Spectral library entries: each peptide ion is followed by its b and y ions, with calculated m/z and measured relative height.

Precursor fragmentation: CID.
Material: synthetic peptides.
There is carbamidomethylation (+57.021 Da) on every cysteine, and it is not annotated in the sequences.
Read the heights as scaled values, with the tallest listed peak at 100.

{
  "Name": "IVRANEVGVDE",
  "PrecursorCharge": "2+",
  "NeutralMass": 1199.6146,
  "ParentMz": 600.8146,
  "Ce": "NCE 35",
  "mzs": [213.1598, 263.0874, 362.1558, 369.2609, 419.1772, 420.2403, 440.2980, 469.7745, 518.2457, 527.2880, 554.3409, 647.2883, 683.3835, 761.3312, 782.4519, 832.3683, 839.4734, 938.5418, 988.4694, 1053.5687],
  "intensities": [1, 49, 3, 6, 19, 7, 3, 15, 23, 57, 7, 3, 22, 1, 55, 5, 14, 100, 7, 9],
  "annotation": ["b2", "y2", "y3", "b3", "y4", "b8^2+", "b4", "b9^2+", "y5", "b10^2+", "b5", "y6", "b6", "y7", "b7", "y8", "b8", "b9", "y9", "b10"]
}

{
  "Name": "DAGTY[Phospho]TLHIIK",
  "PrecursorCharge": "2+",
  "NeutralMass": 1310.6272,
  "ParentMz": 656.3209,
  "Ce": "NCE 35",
  "mzs": [244.0928, 260.1969, 345.1405, 373.2809, 484.2543, 510.3398, 526.7261, 534.7781, 563.2888, 588.1701, 598.8074, 623.4239, 689.2178, 724.4716, 802.3019, 939.3608, 967.5012, 1052.4448, 1068.5490, 1125.5704, 1165.5289],
  "intensities": [2, 7, 5, 10, 4, 20, 2, 20, 100, 3, 33, 6, 1, 14, 3, 11, 27, 14, 5, 8, 17],
  "annotation": ["b3", "y2", "b4", "y3", "y7^2+", "y4", "b9^2+", "y8^2+", "y9^2+", "b5", "y10^2+", "y5", "b6", "y6", "b7", "b8", "y7", "b9", "y8", "y9", "b10"]
}

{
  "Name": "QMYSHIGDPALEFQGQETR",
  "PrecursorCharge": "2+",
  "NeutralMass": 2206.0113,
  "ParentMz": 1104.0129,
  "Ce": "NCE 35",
  "mzs": [405.2092, 510.2017, 533.2678, 590.2892, 647.2606, 718.3478, 724.3442, 745.3427, 760.3447, 817.3661, 837.8827, 849.4157, 865.4163, 892.9318, 932.3931, 966.4332, 974.4634, 994.4589, 1016.9571, 1039.9836, 1107.5430, 1213.5670, 1275.6328, 1342.6096, 1390.6598, 1447.6812, 1560.7653],
  "intensities": [1, 1, 1, 5, 2, 3, 2, 2, 5, 2, 2, 5, 11, 5, 20, 4, 7, 8, 2, 15, 2, 2, 100, 3, 6, 24, 9],
  "annotation": ["y3", "b4", "y4", "y5", "b5", "y6", "y13^2+", "b13^2+", "b6", "b7", "b15^2+", "y15^2+", "y7", "y16^2+", "b8", "b17^2+", "y17^2+", "y8", "b18^2+", "y18^2+", "y9", "b11", "y11", "b12", "y12", "y13", "y14"]
}

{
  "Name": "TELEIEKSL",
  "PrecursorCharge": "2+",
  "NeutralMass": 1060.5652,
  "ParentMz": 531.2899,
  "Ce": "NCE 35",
  "mzs": [219.1339, 231.0975, 344.1816, 347.2289, 416.2448, 422.2266, 465.7426, 473.2242, 476.2715, 586.3083, 589.3555, 715.3509, 718.3981, 831.4822, 843.4458, 930.4778],
  "intensities": [16, 53, 18, 18, 10, 3, 19, 25, 32, 15, 40, 19, 42, 100, 25, 24],
  "annotation": ["y2", "b2", "b3", "y3", "y7^2+", "b7^2+", "b8^2+", "b4", "y4", "b5", "y5", "b6", "y6", "y7", "b7", "b8"]
}